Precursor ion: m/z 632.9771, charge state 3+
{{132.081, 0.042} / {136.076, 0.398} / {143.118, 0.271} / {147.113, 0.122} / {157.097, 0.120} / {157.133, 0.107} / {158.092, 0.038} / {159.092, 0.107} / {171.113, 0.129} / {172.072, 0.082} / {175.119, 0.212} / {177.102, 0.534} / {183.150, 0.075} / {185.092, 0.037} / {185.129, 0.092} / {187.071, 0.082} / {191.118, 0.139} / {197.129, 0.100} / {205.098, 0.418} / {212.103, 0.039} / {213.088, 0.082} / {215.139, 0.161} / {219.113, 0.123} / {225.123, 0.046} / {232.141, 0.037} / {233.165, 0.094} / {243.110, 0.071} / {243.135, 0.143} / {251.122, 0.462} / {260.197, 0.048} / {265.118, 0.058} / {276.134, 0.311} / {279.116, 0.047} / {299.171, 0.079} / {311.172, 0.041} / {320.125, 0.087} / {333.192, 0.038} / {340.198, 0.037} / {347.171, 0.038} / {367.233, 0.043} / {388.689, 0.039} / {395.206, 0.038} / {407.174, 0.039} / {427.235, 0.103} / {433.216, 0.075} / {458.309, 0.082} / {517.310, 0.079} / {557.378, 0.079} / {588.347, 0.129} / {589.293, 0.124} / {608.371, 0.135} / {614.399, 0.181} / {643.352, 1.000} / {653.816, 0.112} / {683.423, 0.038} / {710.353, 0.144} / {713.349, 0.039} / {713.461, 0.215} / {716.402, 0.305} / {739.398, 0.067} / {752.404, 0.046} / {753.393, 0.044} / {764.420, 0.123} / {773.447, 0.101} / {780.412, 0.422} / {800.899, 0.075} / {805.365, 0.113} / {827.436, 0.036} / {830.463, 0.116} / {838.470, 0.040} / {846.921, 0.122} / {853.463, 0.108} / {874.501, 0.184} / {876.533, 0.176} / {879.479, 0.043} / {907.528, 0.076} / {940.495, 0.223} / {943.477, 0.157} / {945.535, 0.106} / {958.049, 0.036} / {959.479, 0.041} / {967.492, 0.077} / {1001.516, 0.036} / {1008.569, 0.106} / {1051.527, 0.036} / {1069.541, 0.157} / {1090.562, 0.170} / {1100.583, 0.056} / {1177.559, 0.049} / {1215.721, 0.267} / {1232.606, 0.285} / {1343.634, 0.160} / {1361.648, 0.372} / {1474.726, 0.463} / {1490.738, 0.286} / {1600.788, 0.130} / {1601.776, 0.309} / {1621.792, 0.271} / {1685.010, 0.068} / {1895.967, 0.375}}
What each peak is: 175.119 -> y1 +R; 517.310 -> y5; 588.347 -> y6 +A; 716.402 -> y7 +Q; 853.463 -> y8 +H; 427.235 -> y8++; 940.495 -> y9 +S; 1069.541 -> y10 +E; 1232.606 -> y11 +Y; 1361.648 -> y12 +E; 1474.726 -> y13 +L; 1621.792 -> y14 +F; 846.921 -> y15++ +A; 205.098 -> b2 +GF; 276.134 -> b3 +A; 158.092 -> y1-NH3; 1051.527 -> y10-H2O; 1343.634 -> y12-H2O; 177.102 -> a2; 136.076 -> immonium Y
Proposed peptides:
  GFAFLEYESHQAASLAR (prob. 0.99)
Formula: C86H125N23O26 | Calculated mass: 1895.9166 Da | Explained intensity: 33% | Cleavages seen: 12 of 16 | Neutral mass: 1895.909 Da | Order not fixed by the main ion series: G1-F2, A13-A16

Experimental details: The sample was taken from Nematostella vectensis. Digestion of the proteins employed trypsin. Measured on Q Exactive. These are deconvoluted peaks, so an ion of higher charge, the precursor included, can appear at its 1+ m/z.